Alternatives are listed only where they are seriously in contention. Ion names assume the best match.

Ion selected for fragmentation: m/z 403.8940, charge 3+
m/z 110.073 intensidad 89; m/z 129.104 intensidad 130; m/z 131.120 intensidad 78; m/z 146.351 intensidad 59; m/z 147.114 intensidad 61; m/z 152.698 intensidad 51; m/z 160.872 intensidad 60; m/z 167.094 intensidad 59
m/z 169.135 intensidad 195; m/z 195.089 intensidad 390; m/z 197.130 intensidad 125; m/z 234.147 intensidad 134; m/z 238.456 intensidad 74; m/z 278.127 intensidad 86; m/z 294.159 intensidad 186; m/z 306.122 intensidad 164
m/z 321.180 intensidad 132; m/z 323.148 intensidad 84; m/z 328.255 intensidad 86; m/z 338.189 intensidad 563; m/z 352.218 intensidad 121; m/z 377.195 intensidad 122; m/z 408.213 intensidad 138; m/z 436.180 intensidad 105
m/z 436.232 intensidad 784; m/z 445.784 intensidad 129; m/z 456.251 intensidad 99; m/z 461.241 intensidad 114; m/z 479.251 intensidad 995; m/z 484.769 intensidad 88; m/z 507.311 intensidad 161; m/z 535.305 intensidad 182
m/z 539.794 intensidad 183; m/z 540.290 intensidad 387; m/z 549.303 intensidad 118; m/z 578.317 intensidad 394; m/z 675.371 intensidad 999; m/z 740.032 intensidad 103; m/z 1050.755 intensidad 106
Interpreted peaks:
ion	m/z
y1	147.11
y2	234.15
y3	321.18
y4	408.21
y5	479.25
y6	578.32
y7	675.37
y7++	338.19
y9++	456.25
y10++	484.77
b4	436.23
b5	535.31
y1-H2O	129.10
y5-H2O	461.24
y11-H2O++	539.79
y11-NH3++	540.29
a5	507.31
GH-CO internal	167.09
VP-CO internal	169.14
GH internal	195.09
VP internal	197.13
GHV internal	294.16
QGH internal	323.15
imm(H)	110.07
First choice: LQGHVPVASSSK (confidence 0.99)
Mods: none; Calculated mass: 1208.6513 Da; Precursor neutral mass: 1208.660 Da

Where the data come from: The sample derives from Homo sapiens. Acquired with HCD fragmentation.